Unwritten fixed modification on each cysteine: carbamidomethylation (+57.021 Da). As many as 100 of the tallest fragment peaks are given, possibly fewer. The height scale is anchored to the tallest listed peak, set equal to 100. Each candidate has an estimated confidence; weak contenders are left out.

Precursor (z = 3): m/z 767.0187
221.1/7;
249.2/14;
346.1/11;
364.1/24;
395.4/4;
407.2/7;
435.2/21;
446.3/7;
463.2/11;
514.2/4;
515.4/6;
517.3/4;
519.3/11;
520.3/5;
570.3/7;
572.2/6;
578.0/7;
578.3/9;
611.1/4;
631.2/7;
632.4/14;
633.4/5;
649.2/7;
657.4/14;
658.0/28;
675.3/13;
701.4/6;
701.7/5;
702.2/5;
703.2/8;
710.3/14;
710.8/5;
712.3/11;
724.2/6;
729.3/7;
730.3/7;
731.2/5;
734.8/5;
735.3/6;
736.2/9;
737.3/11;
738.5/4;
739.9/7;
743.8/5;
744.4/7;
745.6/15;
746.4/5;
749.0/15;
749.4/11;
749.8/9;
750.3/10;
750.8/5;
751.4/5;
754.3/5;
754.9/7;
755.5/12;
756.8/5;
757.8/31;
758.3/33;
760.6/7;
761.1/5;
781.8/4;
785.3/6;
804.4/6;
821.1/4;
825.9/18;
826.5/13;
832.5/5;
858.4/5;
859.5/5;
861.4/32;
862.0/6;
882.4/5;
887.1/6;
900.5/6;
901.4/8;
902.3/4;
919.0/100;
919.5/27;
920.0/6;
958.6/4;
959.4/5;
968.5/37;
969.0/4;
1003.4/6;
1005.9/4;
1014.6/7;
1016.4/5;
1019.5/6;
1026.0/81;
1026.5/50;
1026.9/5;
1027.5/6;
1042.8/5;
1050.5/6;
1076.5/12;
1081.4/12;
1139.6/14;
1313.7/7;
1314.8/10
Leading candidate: FTDVDALNTYVTGHNDELM(ox)K [high]
Molecular formula: C99H151N25O36S | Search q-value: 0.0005 | From protein: Stress-response A/B barrel domain-containing protein (AB1Y20_003962, A0AB34J823) | Location: 88-107 | Neutral mass: 2298.034 Da | Residues the ladder does not order: L7-N8, T9-D16, M19-K20
Explained peaks:
919.0,y(16)^2
1026.0,y(18)^2
968.5,y(17)^2
861.4,y(15)^2
364.1,b(3)
435.2,a(4)
825.9,y(14)^2
249.2,b(2)
1076.5,y(19)^2
346.1,b(3)-18
463.2,b(4)
712.3,y(12)^2
519.3,y(4)-17
578.3,b(5)
649.2,b(6)
744.4,b(7)-18
631.2,b(6)-18
407.2,y(3)
221.1,a(2)
1003.4,b(18)^2
882.4,b(16)^2
858.4,b(8)-18
520.3,y(4)-17 M+1

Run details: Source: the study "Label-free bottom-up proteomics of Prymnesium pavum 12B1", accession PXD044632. The specimen is from Prymnesium parvum. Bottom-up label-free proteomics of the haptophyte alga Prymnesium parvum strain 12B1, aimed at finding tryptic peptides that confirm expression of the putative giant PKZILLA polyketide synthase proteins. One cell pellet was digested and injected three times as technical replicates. Digest: trypsin. For these measurements the instrument was Orbitrap Fusion and fragmentation was done by CID. Fragment m/z values are accurate only to about 0.5.